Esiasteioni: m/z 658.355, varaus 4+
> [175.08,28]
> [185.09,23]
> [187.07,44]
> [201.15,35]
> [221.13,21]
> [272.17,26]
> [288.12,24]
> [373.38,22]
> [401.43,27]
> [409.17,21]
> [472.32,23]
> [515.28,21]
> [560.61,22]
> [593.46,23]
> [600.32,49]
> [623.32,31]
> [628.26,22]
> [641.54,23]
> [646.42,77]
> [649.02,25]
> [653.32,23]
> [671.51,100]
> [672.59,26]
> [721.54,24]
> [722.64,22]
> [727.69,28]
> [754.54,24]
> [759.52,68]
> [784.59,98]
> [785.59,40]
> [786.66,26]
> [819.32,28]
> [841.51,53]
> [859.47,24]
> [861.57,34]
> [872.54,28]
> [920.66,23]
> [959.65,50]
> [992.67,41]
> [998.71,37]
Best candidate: EVATKTNDVAGDGTTTATLLAQAIIR
Assignment confidence: probable
Close rivals: none in contention
Modifications: none; Molecular formula: C111H192N32O41; Monoisotopic mass: 2629.3923 Da; Intensity explained: 44%; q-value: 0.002; From protein: Chaperonin GroEL (groEL, B8I5W0); Position in protein: 75-100; Organism: Ruminiclostridium cellulolyticum; Stretches of unproven order: E1-D8, V9-A10, G11-A17, T18-L19
Ions assigned:
175.08: y(1)
201.15: a(2)
272.17: a(3)
288.12: y(2)
401.43: y(3)
472.32: y(4)
515.28: b(10)(2+)
600.32: y(5)
671.51: y(6)
672.59: y(6) iso1
784.59: y(7)
785.59: y(7) iso1
841.51: b(8)-H2O
859.47: b(8)
998.71: y(9)

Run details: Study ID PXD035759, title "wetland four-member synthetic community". The sample: organism: Ruminiclostridium cellulolyticum + Desulfovibrio vulgaris + Methanospirillum hungatei + Methanosaeta concilii; strain: H10 + Hildenborough + JF-1 + GP6; material: cells (quad-culture cell pellet); medium: modified VM medium with 10 g/L cellulose. Digested with trypsin. Which instrument and fragmentation? LTQ Orbitrap Elite and HCD. The fragment scans are low resolution (about ±0.5 m/z).